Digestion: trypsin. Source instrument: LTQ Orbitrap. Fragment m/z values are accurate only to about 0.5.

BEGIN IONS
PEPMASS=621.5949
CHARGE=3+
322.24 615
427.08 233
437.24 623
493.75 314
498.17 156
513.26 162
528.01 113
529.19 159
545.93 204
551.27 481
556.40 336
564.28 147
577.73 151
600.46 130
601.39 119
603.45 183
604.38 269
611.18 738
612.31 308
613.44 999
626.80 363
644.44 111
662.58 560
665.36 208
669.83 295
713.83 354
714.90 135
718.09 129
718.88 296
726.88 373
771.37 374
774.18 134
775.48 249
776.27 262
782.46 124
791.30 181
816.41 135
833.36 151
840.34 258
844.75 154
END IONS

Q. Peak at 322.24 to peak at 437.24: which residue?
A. The interval measures 115.00 and matches aspartate (D), residue mass 115.03.

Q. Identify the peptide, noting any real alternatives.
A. [Acetyl]-AAQNLAPALS[Phospho]T[Phospho]GEDFR
Estimated confidence: near certain
Other candidates: none close

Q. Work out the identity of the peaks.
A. 613.44 -> y11-98(2+); 611.18 -> b6; 437.24 -> y3; 322.24 -> y2; 662.58 -> y11(2+); 771.37 -> b14(2+); 726.88 -> y13-98(2+); 626.80 -> y10(2+); 713.83 -> b13(2+); 493.75 -> y8-98(2+); 612.31 -> b6 iso1; 718.88 -> y12(2+); 669.83 -> y12-98(2+); 776.27 -> y13(2+); 840.34 -> y14(2+); 427.08 -> b4; 529.19 -> y9-98(2+); 844.75 -> b15(2+); 600.46 -> b12-98(2+)

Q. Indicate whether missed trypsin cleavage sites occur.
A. Zero missed sites.

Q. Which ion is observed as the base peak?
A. m/z 613.44 is assigned as y11-98(2+), that is, the last 11 residues (APALSTGEDFR), charge 2+ after loss of phosphoric acid.

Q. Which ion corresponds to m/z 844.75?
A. Identity of m/z 844.75: b15(2+) - the first 15 residues (AAQNLAPALSTGEDF), charge 2+.

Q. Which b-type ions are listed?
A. b4, b6, b13, b14 and b15.